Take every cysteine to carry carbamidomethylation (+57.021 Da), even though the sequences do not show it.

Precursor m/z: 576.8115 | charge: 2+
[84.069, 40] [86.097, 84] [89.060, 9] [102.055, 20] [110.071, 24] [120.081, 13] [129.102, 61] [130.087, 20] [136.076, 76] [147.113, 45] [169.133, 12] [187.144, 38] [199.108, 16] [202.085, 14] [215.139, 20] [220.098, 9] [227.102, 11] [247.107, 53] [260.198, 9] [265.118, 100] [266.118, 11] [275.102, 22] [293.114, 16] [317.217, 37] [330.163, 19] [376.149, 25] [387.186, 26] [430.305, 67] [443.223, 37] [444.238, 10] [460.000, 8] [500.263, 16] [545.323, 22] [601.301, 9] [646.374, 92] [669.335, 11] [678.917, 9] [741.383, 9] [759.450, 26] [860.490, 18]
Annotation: 147.113 -> y(1) +K, 260.198 -> y(2) +I, 317.217 -> y(3) +G, 430.305 -> y(4) +L, 545.323 -> y(5) +D, 646.374 -> y(6) +T, 759.450 -> y(7) +I, 293.114 -> b(2) +EY, 129.102 -> y(1)-H2O, 130.087 -> y(1)-NH3, 275.102 -> b(2)-H2O, 376.149 -> b(3)-H2O, 102.055 -> a(1), 265.118 -> a(2), 187.144 -> int(TI-CO), 215.139 -> int(TI), 330.163 -> int(ITD), 387.186 -> int(TDLG), 86.097 -> imm(L/I), 136.076 -> imm(Y)
Top candidate: EYTITDLGIK [firm]
Chemical formula: C52H85N11O18
Precursor mass error: +0.9 ppm
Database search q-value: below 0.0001
Protein match: Zinc metalloprotease ZmpB (zmpB, Q9L7Q2)
Position in protein: 1170-1179
Species: Streptococcus pneumoniae
Residues the ladder does not order: E1-Y2

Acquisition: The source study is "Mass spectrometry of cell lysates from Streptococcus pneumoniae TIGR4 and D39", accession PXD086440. The study covers Streptococcus pneumoniae TIGR4 and Streptococcus pneumoniae D39. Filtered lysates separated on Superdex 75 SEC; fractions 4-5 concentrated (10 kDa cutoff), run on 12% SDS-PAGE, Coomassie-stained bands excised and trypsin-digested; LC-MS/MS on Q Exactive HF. Recorded for this sample: strain: TIGR4; genotype: wild type; material: cell lysate; extract: size-exclusion fractions 4-5, >10 kDa, SDS-PAGE band. The peptides result from digestion with trypsin. The mass spectrometer used for acquisition was Q Exactive HF.